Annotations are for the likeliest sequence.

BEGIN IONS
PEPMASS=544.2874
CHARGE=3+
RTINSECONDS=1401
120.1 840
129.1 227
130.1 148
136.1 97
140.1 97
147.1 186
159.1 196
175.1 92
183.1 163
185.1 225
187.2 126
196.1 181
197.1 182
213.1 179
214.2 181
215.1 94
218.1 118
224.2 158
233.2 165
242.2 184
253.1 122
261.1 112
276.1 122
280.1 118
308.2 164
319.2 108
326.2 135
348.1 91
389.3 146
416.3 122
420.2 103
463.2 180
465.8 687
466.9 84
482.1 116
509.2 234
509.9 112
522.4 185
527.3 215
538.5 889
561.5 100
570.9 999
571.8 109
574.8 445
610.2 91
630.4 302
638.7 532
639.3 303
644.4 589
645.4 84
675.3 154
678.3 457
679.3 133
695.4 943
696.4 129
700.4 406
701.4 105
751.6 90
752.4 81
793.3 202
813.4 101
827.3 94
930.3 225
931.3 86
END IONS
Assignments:
- y(1) +K, 147.1
- y(2) +A, 218.1
- y(3) +T, 319.2
- y(4) +Y, 482.1
- y(6) +PV, 678.3
- y(7) +D, 793.3
- y(8) +H, 930.3
- y(8)(2+), 465.8
- y(9)(2+) +L, 522.4
- y(10)(2+) +P, 570.9
- y(11)(2+) +F, 644.4
- y(13)(2+) +TI, 751.6
- y(1)-18, 129.1
- b(3)-18, 326.2
- prec-18(3+), 538.5
- Imm-F, 120.1
- Imm-Y, 136.1
- y(6) iso1, 679.3
- y(8) iso1, 931.3
Rank 1: ETIFPLHDPVYTAK (0.99)
Mods: none
Calculated mass: 1629.8403 Da
Precursor neutral mass: 1629.840 Da
Residues whose order the peaks leave open: T2-I3, P9-V10

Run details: The study covers Drosophila melanogaster and Homo sapiens. Sample conditions: strain: S2. Proteolytic enzyme: trypsin. The instrument used was Orbitrap Fusion. Expect fragment mass errors of up to 0.5 m/z.